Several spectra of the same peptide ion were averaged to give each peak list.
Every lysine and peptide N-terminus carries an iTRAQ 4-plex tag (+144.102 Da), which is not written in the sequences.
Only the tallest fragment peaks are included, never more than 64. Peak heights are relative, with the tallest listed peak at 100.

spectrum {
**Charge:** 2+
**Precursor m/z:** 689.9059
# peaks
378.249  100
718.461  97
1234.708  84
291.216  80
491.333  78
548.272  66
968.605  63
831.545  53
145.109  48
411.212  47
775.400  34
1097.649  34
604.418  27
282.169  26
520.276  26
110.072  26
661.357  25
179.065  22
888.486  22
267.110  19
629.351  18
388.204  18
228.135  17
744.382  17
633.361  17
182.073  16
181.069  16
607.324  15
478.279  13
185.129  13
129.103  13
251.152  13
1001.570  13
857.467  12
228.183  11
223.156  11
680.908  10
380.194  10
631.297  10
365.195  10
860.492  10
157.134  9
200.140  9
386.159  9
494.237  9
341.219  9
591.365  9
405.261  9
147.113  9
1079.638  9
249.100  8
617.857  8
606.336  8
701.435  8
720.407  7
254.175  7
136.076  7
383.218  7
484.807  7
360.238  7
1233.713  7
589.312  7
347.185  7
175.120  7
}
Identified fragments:
- y1, 291.216
- y2, 378.249
- y3, 491.333
- y4, 604.418
- y5, 718.461
- y6, 831.545
- y7, 968.605
- y7(2+), 484.807
- y8, 1097.649
- b1, 282.169
- b2, 411.212
- b3, 548.272
- b4, 661.357
- b5, 775.400
- b5(2+), 388.204
- b6, 888.486
- b7, 1001.570
- y2-H2O, 360.238
- y5-NH3, 701.435
- y8-H2O, 1079.638
- a1, 254.175
- a2, 383.218
- a3, 520.276
- a4, 633.361
- a6, 860.492
- p-H2O(2+), 680.908
- int(IN-CO), 200.140
- int(HI-CO), 223.156
- int(IN), 228.135
- int(EH-H2O), 249.100
- int(HI), 251.152
- int(EH), 267.110
- int(INI), 341.219
- int(HIN), 365.195
- int(EHI), 380.194
- int(HINI), 478.279
- int(EHIN), 494.237
- H immonium, 110.072
- tag ion, 145.109
Peptide: HEHINILSK
Posterior probability: 99%
Could also be: n/a
Calculated monoisotopic mass: 1377.7972 Da
Matched intensity: 76%
Cleavages seen: 8 of 8
Stretches of unproven order: none

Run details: The biological material was derived from Plasmodium falciparum. Ion dissociation was performed by HCD.